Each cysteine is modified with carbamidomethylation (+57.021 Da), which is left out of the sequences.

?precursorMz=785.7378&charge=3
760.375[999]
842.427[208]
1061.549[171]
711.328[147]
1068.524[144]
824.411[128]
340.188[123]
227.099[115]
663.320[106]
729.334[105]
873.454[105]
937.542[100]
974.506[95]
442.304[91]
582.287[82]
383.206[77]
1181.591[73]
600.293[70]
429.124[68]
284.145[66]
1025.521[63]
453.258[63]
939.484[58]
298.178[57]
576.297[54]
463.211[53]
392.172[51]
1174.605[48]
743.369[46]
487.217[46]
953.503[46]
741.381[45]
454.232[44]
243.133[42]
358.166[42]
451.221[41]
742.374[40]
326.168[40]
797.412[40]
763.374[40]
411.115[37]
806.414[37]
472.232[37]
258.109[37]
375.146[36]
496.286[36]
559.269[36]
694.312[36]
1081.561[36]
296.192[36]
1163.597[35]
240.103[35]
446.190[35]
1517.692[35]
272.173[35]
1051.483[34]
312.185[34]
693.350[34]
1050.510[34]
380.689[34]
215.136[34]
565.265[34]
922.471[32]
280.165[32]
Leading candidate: ELTQQELPEILSTLPSLAGCR
Confidence: firm
Mods: only the fixed ones | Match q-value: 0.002 | Protein: phosphoethanolamine N-methyltransferase (pmt, A0A671VYI3) | Position in protein: 32-52 | Measured neutral mass: 2354.192 Da | Residues whose order the peaks leave open: E1-L2, T3-Q4, G19-R21
Matched peaks:
392.172,y3
463.211,y4
576.297,y5
663.320,y6
760.375,y7
380.689,y7^2
873.454,y8
974.506,y9
1061.549,y10
1174.605,y11
243.133,b2
472.232,b4
600.293,b5
729.334,b6
842.427,b7
939.484,b8
1068.524,b9
1181.591,b10
375.146,y3-NH3
446.190,y4-NH3
559.269,y5-NH3
742.374,y7-H2O
326.168,b3-H2O
454.232,b4-H2O
582.287,b5-H2O
711.328,b6-H2O
824.411,b7-H2O
1050.510,b9-H2O
1051.483,b9-NH3
1163.597,b10-H2O
215.136,a2
258.109,internal QE
280.165,internal LPS-H2O
298.178,internal LPS
340.188,internal ELP
487.217,internal TQQE

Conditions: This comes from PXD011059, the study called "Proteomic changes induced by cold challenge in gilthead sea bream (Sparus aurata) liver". The sample originates from Sparus aurata. Recorded for this sample: material: liver (pool of three fish); time: t1 (end of 4-week cooling to 11 °C); medium: experimental feed formulation; setting: recirculating aquaculture system tanks; extract: urea/thiourea/CHAPS protein extract, filter-aided tryptic digest. Digest: trypsin. Data were collected on Q-Tof Ultima.